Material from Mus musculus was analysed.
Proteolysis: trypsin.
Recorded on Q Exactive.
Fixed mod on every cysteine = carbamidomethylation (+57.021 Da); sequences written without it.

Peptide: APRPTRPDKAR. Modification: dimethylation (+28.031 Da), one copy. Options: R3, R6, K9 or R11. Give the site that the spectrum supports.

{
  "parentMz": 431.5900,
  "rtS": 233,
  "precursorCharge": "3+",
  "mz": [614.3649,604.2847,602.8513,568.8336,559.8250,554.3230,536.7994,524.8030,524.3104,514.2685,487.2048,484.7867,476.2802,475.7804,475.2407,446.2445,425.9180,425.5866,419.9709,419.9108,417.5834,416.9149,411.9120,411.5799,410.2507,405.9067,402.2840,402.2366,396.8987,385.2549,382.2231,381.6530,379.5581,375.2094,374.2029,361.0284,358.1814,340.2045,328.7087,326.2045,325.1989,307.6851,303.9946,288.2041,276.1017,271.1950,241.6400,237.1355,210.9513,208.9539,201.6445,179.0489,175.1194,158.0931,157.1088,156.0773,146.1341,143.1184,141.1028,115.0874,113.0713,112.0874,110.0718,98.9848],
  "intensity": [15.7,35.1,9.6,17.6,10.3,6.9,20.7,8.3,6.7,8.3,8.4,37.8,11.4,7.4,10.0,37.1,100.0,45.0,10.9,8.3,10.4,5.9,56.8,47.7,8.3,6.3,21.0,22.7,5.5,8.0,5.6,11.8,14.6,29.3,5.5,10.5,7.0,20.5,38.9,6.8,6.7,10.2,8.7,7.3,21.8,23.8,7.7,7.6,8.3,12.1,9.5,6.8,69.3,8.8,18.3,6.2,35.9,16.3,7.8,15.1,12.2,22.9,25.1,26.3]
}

Modification site K9, peptide APRPTRPDK[Dimethyl]AR. A modification at K9 accounts for y1+ at 175.1194, b9++ at 524.3104 and b10++ at 559.8250, whereas one at R11 does not. On the basis of b6++ at 340.2045, y3+ at 402.2840 and b8++ at 446.2445, the site that fits is K9, not R6. The signal assigned to y3+ at 402.2840, b8++ at 446.2445 and y8++ at 484.7867 is compatible with K9 and not with R3.

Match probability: 0.90
Fragment matches: 175.1194 y1+, 402.2840 y3+, 201.6445 y3++, 614.3649 y5+, 307.6851 y5++, 484.7867 y8++, 325.1989 b3+, 340.2045 b6++, 446.2445 b8++, 524.3104 b9++, 559.8250 b10++, 157.1088 y1-H2O+, 158.0931 y1-NH3+, 385.2549 y3-NH3+, 475.7804 y8-H2O++, 554.3230 y9-NH3++, 602.8513 y10-NH3++, 141.1028 a2+, 425.5866 prec-H2O+++, 425.9180 prec-NH3+++, 112.0874 imm R-NH3